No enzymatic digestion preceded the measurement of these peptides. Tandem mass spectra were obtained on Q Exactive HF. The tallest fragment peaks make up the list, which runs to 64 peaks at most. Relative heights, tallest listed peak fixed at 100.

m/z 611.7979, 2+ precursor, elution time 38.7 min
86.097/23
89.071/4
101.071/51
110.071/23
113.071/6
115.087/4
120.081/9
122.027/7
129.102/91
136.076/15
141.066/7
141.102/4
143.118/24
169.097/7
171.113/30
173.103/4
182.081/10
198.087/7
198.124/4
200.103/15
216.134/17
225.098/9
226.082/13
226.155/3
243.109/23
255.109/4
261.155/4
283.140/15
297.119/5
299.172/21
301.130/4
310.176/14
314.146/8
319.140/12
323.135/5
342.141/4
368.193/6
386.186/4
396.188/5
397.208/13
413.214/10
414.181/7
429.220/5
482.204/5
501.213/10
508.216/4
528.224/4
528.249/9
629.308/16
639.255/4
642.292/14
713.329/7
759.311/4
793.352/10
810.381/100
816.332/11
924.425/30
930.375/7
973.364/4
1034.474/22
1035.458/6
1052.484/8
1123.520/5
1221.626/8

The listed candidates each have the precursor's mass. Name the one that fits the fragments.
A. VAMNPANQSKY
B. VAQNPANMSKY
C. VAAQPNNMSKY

Option B. b and y ion matches: 6 for A, 13 for B and 8 for C.

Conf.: high
Annotation:
immonium Q: 101.071
immonium Y: 136.076
internal PA-CO: 141.102
a(2): 143.118
internal PA: 169.097
b(2): 171.113
y(1): 182.081
internal SK-H2O: 198.124
internal AQ: 200.103
internal SK: 216.134
internal QN: 243.109
internal NPA: 283.140
b(3): 299.172
y(2): 310.176
internal AQN: 314.146
b(4)-NH3: 396.188
y(3): 397.208
b(4): 413.214
internal PANM: 414.181
internal PANMS: 501.213
y(4): 528.249
internal PANMSK: 629.308
y(5): 642.292
y(6): 713.329
y(7)-NH3: 793.352
y(7): 810.381
y(8): 924.425
y(9)-H2O: 1034.474
y(9)-NH3: 1035.458
y(9): 1052.484
y(10): 1123.520